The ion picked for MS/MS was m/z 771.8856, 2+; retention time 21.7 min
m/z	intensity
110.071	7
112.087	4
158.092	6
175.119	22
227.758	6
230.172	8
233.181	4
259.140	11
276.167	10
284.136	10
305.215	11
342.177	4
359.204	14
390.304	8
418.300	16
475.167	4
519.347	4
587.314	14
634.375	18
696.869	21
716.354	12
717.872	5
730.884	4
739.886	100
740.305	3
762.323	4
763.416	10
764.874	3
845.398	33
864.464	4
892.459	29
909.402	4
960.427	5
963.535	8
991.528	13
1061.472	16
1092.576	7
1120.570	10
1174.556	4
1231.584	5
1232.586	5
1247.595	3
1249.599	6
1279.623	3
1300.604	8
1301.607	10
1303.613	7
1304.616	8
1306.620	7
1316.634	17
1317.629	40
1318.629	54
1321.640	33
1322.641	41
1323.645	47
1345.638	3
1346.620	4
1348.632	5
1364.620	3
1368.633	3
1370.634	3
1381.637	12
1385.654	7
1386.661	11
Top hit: [+304.2071]-LTDEEVEM[+15.9949]TR [very strong]
PTMs: a TMTpro tag on the N-terminus and oxidation on M8 | Molecular formula: C57[13C]7H108N14[15N]2O25S | Monoisotopic mass: 1541.7568 Da | Intensity explained: 49% | Bonds covered: 9 of 9 | Source protein: Mitochondrial-processing peptidase subunit alpha (PMPCA, Q10713) | Species: Homo sapiens | Stretches of unproven order: none
Annotated peaks: p-CH4SO(2+) = 739.89, y7-CH4SO = 845.40, b5 = 892.46, y1 = 175.12, b3 = 634.38, y9-CH4SO = 1061.47, b1 = 418.30, y5-CH4SO = 587.31, y3-CH4SO = 359.20, b6 = 991.53, y6-CH4SO = 716.35, y2-NH3 = 259.14, cleaved tag = 305.22, b7 = 1120.57, y2 = 276.17, b4 = 763.42, a6 = 963.54, a1 = 390.30, a7 = 1092.58, b8-H2O = 1249.60, y1-NH3 = 158.09, y8-CH4SO = 960.43, y7 = 909.40, b2 = 519.35, immonium R-NH3 = 112.09, a5 = 864.46, TDEE internal = 475.17

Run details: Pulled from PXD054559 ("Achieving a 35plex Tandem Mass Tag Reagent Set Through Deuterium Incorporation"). The sample was prepared from Homo sapiens. Sample conditions: material: cells. Proteolytic enzyme: trypsin. Fragmentation technique: HCD.